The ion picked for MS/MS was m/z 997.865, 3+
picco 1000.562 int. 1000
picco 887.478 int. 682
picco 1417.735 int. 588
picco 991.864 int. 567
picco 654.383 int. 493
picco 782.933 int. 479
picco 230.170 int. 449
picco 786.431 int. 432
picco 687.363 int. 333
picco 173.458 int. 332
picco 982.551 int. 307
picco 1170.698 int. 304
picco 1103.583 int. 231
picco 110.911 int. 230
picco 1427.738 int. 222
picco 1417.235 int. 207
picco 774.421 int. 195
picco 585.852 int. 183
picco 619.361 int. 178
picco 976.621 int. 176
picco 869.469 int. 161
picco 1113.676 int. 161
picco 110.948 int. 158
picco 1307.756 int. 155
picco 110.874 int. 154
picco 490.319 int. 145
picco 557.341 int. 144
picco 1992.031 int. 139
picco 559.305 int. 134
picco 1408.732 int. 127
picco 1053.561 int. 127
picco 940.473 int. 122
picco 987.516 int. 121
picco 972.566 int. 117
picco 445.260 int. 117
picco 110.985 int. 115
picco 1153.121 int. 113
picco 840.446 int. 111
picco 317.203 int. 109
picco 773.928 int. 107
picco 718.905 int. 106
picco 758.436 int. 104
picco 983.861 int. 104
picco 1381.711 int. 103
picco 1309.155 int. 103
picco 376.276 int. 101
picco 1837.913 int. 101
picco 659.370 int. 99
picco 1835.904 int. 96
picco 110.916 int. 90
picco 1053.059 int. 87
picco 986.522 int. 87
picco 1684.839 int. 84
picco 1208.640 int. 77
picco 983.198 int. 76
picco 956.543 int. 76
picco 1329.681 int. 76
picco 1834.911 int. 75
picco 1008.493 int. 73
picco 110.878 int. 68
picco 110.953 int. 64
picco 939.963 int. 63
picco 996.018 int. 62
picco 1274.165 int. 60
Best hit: [TMT6plex]-SQNQVTIPSQDQEHGHK[TMT6plex]ENK[TMT6plex] (prob. 0.99)
Theoretical neutral mass: 2990.5778 Da
Intensity explained: 75%
Observed mass: 2990.573 Da
Residues whose order the peaks leave open: P8-Q10
Fragment ions: 376.276 = y1; 490.319 = y2; 619.361 = y3; 976.621 = y4; 1113.676 = y5; 557.341 = y5++; 1170.698 = y6; 585.852 = y6++; 1307.756 = y7; 654.383 = y7++; 718.905 = y8++; 782.933 = y9++; 840.446 = y10++; 1992.031 = y13; 1053.059 = y14++; 1103.583 = y15++; 1153.121 = y16++; 1274.165 = y18++; 317.203 = b1; 445.260 = b2; 559.305 = b3; 687.363 = b4; 786.431 = b5; 887.478 = b6; 1000.562 = b7; 1427.738 = b11; 1684.839 = b13; 939.963 = b15++; 1008.493 = b16++; 773.928 = y9-H2O++; 774.421 = y9-NH3++; 987.516 = y13-H2O++; 1208.640 = y17-NH3++; 1329.681 = y19-NH3++; 869.469 = b6-H2O; 982.551 = b7-H2O; 659.370 = a4; 758.436 = a5; 972.566 = a7; 991.864 = precursor-H2O+++; 230.170 = cleaved tag; 940.473 = b15++ iso1; 1053.561 = y14++ iso1

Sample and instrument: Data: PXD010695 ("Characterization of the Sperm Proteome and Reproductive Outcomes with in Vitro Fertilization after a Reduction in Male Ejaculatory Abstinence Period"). Taxonomy: Homo sapiens. Experimental condition: material: sperm from semen; clinical group: normal. enzyme=trypsin. Instrument = Orbitrap Fusion; fragmentation = HCD.